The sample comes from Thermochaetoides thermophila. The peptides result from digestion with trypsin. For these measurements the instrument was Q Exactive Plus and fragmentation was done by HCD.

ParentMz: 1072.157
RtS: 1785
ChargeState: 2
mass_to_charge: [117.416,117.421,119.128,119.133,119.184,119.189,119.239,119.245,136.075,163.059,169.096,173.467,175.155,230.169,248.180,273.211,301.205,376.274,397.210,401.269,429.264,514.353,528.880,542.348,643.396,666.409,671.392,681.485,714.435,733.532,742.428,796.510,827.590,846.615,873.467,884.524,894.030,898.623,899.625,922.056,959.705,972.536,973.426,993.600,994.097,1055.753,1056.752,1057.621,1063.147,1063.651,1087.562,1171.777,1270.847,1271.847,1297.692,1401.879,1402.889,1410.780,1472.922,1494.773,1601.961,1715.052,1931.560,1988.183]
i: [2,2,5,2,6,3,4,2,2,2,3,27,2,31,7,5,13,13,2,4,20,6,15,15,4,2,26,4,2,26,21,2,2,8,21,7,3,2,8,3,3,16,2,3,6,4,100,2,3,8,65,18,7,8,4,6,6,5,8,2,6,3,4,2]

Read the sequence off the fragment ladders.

The precursor at m/z 1072.157, charge 2+, has a neutral mass of 2142.299 Da.

y-ion ladder, read starting at the C-terminus, from H2O plus a proton (19.018):
y1 376.274: +357.256 = K(+229.16)
y2 733.532: +357.258 = K(+229.16)
y3 846.615: +113.083 = L/I
y4 959.705: +113.090 = L/I
y5 1056.752: +97.047 = P
y6 1171.777: +115.025 = D
y7 1270.847: +99.070 = V
y8 1401.879: +131.032 = M
y9 1472.922: +71.043 = A
y10 1601.961: +129.039 = E
y11 1715.052: +113.091 = L/I
Subtracting the last y ion from MH+: 428.25 = tentatively A + Q, after taking off the terminal +229.16, order unknown

The b ladder begins at 1.007 (a proton) and is read from the N-terminus:
b1 301.205: +300.198 = A with the terminal +229.16
b2 429.264: +128.059 = Q
b3 542.348: +113.084 = L/I
b4 671.392: +129.044 = E
b5 742.428: +71.036 = A
b6 873.467: +131.039 = M
b7 972.536: +99.069 = V
b8 1087.562: +115.026 = D
b10 1297.692: +210.130 = tentatively L/I + P, order unknown
b11 1410.780: +113.088 = L/I
Mass difference, last b ion to MH+ minus H2O: 714.52 = perhaps K(+229.16) + K(+229.16)

The spectrum is assigned to (tmt)-AQLEAMVDPLIK(tmt)K(tmt), calculated mass 2142.305 Da. The masses do not tell L from I, so that choice is not read from the ladders.

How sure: 0.99
Fragment ions:
376.274 → y1
733.532 → y2
846.615 → y3
959.705 → y4
1056.752 → y5
1171.777 → y6
1270.847 → y7
1401.879 → y8
1472.922 → y9
1601.961 → y10
1715.052 → y11
922.056 → y12^2+
301.205 → b1
429.264 → b2
542.348 → b3
671.392 → b4
742.428 → b5
873.467 → b6
972.536 → b7
1087.562 → b8
1297.692 → b10
1410.780 → b11
884.524 → b12^2+
273.211 → a1
401.269 → a2
514.353 → a3
643.396 → a4
714.435 → a5
1063.147 → precursor-H2O^2+
1063.651 → precursor-NH3^2+
681.485 → internal-PLIK(tmt)
230.169 → cleaved tag
1271.847 → y7 13C
1402.889 → y8 13C